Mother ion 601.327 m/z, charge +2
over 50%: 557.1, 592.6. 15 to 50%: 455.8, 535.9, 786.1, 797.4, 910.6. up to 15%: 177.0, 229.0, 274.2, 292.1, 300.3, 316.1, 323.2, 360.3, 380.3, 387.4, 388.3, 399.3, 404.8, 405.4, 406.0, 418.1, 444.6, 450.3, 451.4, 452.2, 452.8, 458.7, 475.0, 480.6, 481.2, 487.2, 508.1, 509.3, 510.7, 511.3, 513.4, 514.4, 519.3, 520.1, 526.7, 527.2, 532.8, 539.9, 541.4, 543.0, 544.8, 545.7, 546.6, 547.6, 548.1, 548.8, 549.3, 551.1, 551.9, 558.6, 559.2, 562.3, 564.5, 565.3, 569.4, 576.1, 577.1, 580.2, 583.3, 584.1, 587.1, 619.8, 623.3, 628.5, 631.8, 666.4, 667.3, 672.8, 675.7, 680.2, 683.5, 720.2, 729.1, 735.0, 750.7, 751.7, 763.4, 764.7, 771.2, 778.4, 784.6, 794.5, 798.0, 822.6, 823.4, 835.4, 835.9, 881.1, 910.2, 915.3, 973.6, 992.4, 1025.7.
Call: [TMTpro]-ITFMLDSA
P(correct): 99%
PTMs: a TMTpro tag on the N-terminus; Elemental formula: C48[13C]7H89N9[15N]2O16S; Calculated monoisotopic mass: 1200.6385 Da; Explained intensity: 24%; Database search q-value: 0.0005; From protein: Ubiquitin-like domain-containing CTD phosphatase 1 (Ublcp1, Q8BGR9); Position in protein: 207-214; Taxon: Mus musculus; Measured neutral mass: 1200.639 Da; Cleavage: one end was not made by the enzyme; Residues whose order the peaks leave open: I1-T2, S7-A8
Fragment ions:
- 177.0: y2 +SA
- 292.1: y3 +D
- 519.3: b2 +[TMTpro]-IT
- 666.4: b3 +F
- 797.4: b4 +M
- 910.6: b5 +L
- 1025.7: b6 +D
- 592.6: precursor-H2O++
- 667.3: b3 isotope

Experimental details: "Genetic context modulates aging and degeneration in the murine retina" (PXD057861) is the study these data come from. Sample species: Mus musculus. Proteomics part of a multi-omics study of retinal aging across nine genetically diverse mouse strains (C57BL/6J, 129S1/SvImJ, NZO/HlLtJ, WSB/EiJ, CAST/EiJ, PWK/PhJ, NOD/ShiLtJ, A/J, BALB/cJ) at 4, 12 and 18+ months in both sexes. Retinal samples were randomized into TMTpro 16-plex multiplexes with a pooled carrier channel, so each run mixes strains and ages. Proteins were cut into peptides with trypsin. Acquired on Orbitrap Eclipse with CID. The fragment scans are low resolution (about ±0.5 m/z).